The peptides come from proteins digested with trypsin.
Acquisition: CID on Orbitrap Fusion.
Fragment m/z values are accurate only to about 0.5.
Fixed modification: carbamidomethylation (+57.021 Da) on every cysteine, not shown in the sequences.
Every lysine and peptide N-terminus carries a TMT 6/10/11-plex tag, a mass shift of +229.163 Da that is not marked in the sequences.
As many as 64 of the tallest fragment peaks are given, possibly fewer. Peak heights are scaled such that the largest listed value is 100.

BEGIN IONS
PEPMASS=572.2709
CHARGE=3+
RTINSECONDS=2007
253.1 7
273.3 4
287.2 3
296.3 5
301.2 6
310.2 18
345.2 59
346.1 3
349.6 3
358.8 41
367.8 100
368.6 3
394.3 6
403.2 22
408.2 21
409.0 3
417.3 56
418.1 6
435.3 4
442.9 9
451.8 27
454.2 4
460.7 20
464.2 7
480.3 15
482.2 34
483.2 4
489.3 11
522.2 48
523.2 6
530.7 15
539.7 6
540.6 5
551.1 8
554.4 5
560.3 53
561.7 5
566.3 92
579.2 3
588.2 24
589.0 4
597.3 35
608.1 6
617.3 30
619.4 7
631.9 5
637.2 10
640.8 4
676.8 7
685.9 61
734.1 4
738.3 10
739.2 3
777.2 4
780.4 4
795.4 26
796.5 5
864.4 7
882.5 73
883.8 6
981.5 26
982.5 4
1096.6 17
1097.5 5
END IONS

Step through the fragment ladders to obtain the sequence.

The precursor, m/z 572.2709 with charge state 3+, has neutral mass 1713.791 Da.

From a start of water plus a proton (19.018), the y ions read from the C-terminal end:
y(n) 435.3: +416.3 = a stretch that the mass alone does not identify
y(n) 522.2: +86.9 = S
y(n) 637.2: +115.0 = D
y(n) 738.3: +101.1 = T
y(n) 795.4: +57.1 = G
y(n) 882.5: +87.1 = S
y(n) 981.5: +99.0 = V
y(n) 1096.6: +115.1 = D
What remains between the final y ion and the whole peptide (MH+)? 618.2 = a stretch that the mass alone does not identify

b-ion series, N-terminus onward, starting at 1.007 (a proton):
b1 345.2: +344.2 = D with the terminal +229.16
b2 482.2: +137.0 = H

Between the cleavages of b 482.2 and y 1096.6, by the precursor mass: 137.0 = H

That gives DHHDVSGTDS(416.3 Da); these steps do not settle the rest.

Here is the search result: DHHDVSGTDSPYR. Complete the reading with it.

PYR weighs 416.217, for the gap of 416.3.
The peptide's calculated mass is 1713.791 Da.

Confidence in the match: 99%
Annotated peaks: b(3)^2 310.2, b(1) 345.2, b(4)^2 367.8, y(3)-H2O or b(5)^2 417.3, y(3) 435.3, b(6)-H2O^2 or y(12)-H2O^3 451.8, b(6)^2 460.7, b(2)-H2O 464.2, b(7)-H2O^2 480.3, b(2) 482.2, b(2) 13C 483.2, b(7)^2 489.3, y(4) 522.2, y(4) 13C 523.2, b(8)-H2O^2 530.7, parent-H2O^3 566.3, b(9)-H2O^2 588.2, b(9)^2 597.3, y(11)^2 617.3, y(5) 637.2, b(10)^2 640.8, y(12)^2 685.9, y(6) 738.3, y(6) 13C 739.2, y(7) 795.4, y(7) 13C 796.5, y(8) 882.5, y(9) 981.5, y(9) 13C 982.5, y(10) 1096.6, y(10) 13C 1097.5